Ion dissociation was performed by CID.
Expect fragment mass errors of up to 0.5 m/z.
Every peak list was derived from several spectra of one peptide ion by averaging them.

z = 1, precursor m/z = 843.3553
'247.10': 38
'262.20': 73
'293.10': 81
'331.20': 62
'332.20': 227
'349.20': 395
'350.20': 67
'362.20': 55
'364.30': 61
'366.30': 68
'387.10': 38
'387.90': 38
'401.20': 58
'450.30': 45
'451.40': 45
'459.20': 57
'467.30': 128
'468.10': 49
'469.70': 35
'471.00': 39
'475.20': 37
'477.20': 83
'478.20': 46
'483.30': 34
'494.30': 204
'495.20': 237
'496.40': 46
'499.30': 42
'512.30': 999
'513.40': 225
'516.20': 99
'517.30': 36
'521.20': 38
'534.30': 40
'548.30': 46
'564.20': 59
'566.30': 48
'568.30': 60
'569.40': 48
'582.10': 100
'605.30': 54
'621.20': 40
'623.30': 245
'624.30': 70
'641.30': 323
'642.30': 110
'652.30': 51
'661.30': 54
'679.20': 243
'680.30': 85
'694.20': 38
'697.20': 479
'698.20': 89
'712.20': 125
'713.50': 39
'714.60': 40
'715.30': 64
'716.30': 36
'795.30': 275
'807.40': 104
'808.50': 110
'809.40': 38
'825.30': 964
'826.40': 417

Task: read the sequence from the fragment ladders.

The precursor m/z of 843.3553 at charge 1+ translates to a neutral mass of 842.348 Da.

In the y series, reading runs from the C-terminus and begins at water plus a proton (19.018):
y ion 349.20: +330.18 = a gap, not read here
y ion 512.30: +163.10 = Y
y ion 641.30: +129.00 = E
Taking the last y ion from MH+ leaves 202.06 = possibly A + M, or C + V, or D + S, or T + T (order not shown)

From the N-terminus, the b series, with one proton (1.007) as its origin:
b ion 495.20: +494.19 = a gap, not read here
b ion 582.10: +86.90 = S
b ion 697.20: +115.10 = D
What is left from the last b ion to MH+ less water: 128.14 = K/Q

Partial sequence: <gap 202.06>EYSD(K/Q).

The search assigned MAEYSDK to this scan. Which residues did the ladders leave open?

MA accounts for the 202.06 gap (calc. 202.078).
The whole peptide comes to 842.348 Da, against 842.348 measured.

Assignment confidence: confident, 99%
Ion assignments: 332.20 (y3-NH3 or b3), 349.20 (y3), 350.20 (y3 isotope), 467.30 (a4), 477.20 (b4-H2O), 494.30 (y4-H2O), 495.20 (b4), 496.40 (b4 isotope), 512.30 (y4), 513.40 (y4 isotope), 582.10 (b5), 623.30 (y5-H2O), 624.30 (y5-H2O isotope), 641.30 (y5), 642.30 (y5 isotope), 679.20 (b6-H2O), 680.30 (b6-H2O isotope), 697.20 (b6), 698.20 (b6 isotope), 825.30 (parent-H2O)